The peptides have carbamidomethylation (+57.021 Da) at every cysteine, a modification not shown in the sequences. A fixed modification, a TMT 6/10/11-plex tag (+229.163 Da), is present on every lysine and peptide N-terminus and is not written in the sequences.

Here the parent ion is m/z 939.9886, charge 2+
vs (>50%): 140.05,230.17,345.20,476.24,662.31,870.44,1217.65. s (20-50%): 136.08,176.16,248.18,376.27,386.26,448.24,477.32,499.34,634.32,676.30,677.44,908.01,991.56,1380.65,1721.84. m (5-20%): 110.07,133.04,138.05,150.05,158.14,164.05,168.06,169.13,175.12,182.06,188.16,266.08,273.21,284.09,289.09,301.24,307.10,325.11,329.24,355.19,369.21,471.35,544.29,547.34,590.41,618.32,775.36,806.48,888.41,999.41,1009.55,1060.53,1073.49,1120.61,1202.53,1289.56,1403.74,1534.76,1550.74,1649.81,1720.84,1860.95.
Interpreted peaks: 376.27 = y(1), 477.32 = y(2), 590.41 = y(3), 677.44 = y(4), 806.48 = y(5), 991.56 = y(7), 1120.61 = y(8), 1217.65 = y(9), 1403.74 = y(10), 1534.76 = y(11), 345.20 = b(1), 476.24 = b(2), 662.31 = b(3), 888.41 = b(5), 1073.49 = b(7), 1202.53 = b(8), 1289.56 = b(9), 448.24 = a(2), 634.32 = a(3), 230.17 = whole tag
Interpretation: DMWPEGQESITK
Probability: 0.99
Mods: only the fixed ones
Elemental formula: C77[13C]8H133N17[15N]2O26S
Bond coverage: 10 of 11
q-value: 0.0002
From protein: Uncharacterized protein (NEMVEDRAFT_v1g91061, A7RRW9)
Organism: Nematostella vectensis
Residues whose order the peaks leave open: G6-Q7

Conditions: The analysed material came from Nematostella vectensis. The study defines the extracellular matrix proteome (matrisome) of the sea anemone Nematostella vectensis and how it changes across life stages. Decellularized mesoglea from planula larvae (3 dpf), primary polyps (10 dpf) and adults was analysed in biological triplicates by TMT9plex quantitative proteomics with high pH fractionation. Recorded for this sample: material: decellularized mesoglea (extracellular matrix). Protease: trypsin. Instrument: Q Exactive.